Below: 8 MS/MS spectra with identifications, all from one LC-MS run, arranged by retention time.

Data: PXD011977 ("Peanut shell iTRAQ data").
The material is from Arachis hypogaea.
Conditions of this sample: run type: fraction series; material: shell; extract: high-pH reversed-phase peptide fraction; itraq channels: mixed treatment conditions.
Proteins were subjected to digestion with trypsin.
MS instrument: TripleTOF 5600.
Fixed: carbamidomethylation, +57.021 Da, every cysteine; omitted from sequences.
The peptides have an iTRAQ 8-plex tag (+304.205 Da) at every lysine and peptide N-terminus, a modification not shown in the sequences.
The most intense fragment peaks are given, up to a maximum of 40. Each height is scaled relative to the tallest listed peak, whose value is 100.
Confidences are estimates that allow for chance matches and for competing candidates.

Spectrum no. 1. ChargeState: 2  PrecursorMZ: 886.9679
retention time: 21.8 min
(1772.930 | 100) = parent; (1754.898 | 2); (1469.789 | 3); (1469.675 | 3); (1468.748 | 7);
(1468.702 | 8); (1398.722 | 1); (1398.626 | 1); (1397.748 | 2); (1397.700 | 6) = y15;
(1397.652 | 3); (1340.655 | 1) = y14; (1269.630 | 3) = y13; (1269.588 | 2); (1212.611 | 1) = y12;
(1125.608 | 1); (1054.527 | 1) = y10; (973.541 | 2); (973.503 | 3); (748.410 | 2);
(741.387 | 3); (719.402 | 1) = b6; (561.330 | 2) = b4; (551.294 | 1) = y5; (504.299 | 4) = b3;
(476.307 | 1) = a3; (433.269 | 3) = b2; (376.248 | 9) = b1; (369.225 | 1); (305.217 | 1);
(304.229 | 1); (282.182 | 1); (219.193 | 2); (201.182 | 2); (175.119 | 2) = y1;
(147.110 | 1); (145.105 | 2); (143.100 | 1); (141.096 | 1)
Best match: AGAGSATLSMAYAAAR [0.90]

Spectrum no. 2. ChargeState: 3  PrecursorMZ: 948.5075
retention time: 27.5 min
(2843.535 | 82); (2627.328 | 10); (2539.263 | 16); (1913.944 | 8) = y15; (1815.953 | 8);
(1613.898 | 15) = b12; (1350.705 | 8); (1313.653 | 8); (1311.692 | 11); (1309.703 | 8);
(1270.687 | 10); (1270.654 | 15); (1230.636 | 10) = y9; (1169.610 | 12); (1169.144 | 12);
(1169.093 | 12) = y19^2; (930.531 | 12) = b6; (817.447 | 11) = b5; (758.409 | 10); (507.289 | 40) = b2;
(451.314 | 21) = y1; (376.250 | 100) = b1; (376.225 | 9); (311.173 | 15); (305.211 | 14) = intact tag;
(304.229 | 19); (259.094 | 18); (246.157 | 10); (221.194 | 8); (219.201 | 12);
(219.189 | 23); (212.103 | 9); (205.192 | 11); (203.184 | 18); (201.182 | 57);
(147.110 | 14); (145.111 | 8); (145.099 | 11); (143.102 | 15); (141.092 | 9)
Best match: AMPNVLMLRPADGNETAGSYK [0.90]

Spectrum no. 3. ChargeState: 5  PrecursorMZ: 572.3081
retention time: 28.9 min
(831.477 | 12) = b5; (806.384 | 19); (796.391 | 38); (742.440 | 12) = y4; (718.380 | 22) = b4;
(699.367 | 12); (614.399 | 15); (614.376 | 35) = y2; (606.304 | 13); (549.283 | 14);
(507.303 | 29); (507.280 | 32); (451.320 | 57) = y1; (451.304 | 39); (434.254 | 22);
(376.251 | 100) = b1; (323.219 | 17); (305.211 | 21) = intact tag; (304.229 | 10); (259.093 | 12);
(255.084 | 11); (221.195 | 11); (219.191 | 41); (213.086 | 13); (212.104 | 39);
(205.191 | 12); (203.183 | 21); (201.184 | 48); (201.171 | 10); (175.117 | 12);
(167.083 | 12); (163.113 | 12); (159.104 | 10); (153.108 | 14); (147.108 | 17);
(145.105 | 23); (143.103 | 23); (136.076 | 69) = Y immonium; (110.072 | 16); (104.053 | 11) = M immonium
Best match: AMPNILM[Oxidation]LRPADGNETAGAYK [0.90]

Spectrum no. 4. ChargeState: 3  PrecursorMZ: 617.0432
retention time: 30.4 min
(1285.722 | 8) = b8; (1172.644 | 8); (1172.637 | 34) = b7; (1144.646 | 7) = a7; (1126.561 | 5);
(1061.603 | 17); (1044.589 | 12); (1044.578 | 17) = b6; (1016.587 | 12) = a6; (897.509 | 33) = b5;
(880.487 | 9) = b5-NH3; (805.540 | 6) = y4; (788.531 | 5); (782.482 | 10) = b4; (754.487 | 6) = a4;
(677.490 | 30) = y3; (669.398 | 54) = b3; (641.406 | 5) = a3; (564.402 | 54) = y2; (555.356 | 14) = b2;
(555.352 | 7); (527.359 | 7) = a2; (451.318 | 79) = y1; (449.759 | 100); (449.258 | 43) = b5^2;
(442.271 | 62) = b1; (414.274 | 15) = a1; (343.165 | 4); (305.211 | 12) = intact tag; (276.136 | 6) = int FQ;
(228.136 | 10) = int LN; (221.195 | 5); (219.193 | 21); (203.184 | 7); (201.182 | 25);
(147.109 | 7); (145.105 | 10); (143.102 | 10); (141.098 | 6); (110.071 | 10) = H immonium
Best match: HLNLDFQLIK [0.99]

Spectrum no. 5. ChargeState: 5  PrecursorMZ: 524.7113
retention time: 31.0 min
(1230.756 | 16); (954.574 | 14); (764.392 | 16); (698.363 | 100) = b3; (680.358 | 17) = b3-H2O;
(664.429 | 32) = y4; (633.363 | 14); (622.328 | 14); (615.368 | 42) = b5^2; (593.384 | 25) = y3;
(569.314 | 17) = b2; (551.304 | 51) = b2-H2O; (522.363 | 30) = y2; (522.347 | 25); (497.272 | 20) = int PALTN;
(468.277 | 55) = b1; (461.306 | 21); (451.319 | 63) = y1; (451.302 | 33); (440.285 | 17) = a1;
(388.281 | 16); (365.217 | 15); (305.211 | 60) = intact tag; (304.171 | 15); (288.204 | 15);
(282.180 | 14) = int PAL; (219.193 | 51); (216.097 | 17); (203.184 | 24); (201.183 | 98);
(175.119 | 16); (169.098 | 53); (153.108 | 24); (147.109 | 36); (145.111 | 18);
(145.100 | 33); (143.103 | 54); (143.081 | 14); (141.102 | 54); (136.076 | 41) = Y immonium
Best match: YTEVKPALTNMVAAAK [0.99]

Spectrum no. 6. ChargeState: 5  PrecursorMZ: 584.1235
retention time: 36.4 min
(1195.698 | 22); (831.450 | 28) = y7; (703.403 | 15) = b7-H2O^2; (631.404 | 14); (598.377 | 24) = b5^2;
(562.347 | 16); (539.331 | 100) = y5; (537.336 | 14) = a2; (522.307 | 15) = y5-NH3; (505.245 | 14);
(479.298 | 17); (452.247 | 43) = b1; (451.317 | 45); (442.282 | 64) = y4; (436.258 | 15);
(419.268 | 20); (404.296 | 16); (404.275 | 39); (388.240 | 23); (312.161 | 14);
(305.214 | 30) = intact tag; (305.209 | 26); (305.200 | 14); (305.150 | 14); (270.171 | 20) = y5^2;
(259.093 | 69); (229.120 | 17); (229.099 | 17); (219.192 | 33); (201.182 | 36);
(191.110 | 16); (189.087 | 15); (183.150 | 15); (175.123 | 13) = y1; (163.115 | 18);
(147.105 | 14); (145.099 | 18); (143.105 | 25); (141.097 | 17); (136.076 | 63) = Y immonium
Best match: M[Oxidation]IPTKPMVVETFSEYPPLGR [0.85]

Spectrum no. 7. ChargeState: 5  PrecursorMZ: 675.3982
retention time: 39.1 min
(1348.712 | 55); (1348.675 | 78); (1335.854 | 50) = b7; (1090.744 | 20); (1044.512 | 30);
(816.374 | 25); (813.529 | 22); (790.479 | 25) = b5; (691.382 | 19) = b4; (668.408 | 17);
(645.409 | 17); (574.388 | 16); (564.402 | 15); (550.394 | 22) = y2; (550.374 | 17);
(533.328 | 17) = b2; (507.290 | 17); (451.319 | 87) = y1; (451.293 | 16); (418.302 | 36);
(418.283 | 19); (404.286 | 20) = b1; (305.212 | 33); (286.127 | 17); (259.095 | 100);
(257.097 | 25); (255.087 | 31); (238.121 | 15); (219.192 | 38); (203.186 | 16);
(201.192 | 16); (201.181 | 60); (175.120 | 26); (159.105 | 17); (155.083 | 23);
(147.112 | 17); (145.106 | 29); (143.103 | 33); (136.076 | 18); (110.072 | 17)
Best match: VETGVLKPGMVVTFGPTGLTTEVK [0.90]

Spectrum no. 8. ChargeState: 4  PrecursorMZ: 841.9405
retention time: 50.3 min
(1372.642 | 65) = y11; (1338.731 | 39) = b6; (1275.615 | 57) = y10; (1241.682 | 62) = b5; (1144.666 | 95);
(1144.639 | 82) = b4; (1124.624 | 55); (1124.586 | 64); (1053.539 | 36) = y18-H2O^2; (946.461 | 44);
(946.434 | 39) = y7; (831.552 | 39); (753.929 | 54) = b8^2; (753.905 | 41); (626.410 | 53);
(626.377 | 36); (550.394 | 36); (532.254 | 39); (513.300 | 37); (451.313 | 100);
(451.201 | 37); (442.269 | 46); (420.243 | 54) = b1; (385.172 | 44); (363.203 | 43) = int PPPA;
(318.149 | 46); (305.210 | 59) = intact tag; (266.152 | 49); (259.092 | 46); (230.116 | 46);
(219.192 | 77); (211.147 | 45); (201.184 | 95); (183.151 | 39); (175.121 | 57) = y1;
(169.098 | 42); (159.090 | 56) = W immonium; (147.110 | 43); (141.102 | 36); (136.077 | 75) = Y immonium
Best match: DYKEPPPAPLFEPSELTSWSFYR [0.90]